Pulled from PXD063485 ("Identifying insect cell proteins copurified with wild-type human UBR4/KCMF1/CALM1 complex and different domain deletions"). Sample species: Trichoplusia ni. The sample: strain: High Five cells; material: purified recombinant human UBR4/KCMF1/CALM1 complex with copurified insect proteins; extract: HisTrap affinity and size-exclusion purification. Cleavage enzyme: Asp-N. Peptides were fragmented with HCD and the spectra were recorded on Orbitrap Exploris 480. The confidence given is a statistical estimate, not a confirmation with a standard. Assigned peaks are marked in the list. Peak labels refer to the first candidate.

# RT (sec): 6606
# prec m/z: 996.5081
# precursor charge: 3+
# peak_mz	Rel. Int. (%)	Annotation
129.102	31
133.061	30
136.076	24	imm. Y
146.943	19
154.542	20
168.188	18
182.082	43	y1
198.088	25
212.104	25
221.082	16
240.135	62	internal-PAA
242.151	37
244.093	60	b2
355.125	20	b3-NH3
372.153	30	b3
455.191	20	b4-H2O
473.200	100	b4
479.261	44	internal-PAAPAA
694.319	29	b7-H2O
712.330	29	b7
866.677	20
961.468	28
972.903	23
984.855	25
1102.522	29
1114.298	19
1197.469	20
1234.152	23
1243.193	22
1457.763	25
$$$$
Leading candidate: DQQTPAAPAAPVATKLSGTASALQMLQSAY
Estimated probability: 0.60